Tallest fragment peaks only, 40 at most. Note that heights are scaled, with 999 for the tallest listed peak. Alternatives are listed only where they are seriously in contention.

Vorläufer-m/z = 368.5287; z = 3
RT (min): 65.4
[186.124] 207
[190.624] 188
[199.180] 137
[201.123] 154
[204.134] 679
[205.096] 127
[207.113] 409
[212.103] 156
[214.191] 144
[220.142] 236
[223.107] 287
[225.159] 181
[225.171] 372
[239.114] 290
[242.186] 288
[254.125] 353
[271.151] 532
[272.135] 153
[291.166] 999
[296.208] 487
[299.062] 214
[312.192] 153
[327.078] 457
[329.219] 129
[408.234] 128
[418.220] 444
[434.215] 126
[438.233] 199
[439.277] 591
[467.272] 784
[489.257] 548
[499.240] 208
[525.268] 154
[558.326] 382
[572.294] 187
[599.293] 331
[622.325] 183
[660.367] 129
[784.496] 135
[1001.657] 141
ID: KLSYSSFSGK
ID confidence: 99%
Modifications: none | Chemical formula: C50H78N12O16 | Precursor error: -1.5 ppm | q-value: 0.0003 | Source protein: DNA mismatch repair protein MutL (mutL, Q8KAX3) | Organism: Chlorobaculum tepidum | Measured neutral mass: 1102.564 Da
Peaks accounted for:
186.124  y2-H2O
204.134  y2
214.191  a2
225.159  b2-NH3
242.186  b2
291.166  y3
312.192  b3-NH3
329.219  b3
438.233  y4
525.268  y5

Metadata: The material is from Chlorobaculum tepidum TLS. Conditions of this sample: material: whole cell lysate; time: 20 hours post incubation. Digestion of the proteins employed trypsin. Dissociation method: HCD.